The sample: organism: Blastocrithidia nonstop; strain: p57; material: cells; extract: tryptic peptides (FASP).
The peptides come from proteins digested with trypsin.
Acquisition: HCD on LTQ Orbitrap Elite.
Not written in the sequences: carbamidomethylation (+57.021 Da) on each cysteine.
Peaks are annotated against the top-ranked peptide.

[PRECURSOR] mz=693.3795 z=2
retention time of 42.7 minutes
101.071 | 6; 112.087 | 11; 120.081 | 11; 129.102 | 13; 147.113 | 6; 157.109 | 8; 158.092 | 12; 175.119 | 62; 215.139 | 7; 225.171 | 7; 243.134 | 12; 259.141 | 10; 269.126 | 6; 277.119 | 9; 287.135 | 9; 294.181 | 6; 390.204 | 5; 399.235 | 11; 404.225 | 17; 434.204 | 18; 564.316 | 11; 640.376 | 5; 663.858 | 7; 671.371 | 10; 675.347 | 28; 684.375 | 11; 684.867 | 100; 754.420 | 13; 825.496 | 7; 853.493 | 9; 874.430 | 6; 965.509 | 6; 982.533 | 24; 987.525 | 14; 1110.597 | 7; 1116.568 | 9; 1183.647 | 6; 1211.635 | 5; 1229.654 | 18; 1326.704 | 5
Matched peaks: y1 +R at 175.12 | y3 +QT at 404.23 | y7 at 874.43 | y8 +L at 987.53 | y9 +E at 1116.57 | y10 +L at 1229.65 | b3 +RLE at 399.24 | b5 +LQ at 640.38 | b6 +N at 754.42 | b7 +V at 853.49 | b8 +E at 982.53 | b9 +Q at 1110.60 | b10 +T at 1211.64 | y1-H2O at 157.11 | y1-NH3 at 158.09 | y2-NH3 at 259.14 | b8-NH3 at 965.51 | a7 at 825.50 | a10 at 1183.65 | parent-H2O^2+ at 684.38 | parent-NH3^2+ at 684.87 | LE-CO internal at 215.14 | LE internal at 243.13 | imm Q at 101.07 | imm R-NH3 at 112.09
Candidates, best first: {"RLELQNVEQTR": "very high"}
Modified residues: none
Calculated monoisotopic mass: 1384.7423 Da
Backbone bonds with an ion: 10 of 10
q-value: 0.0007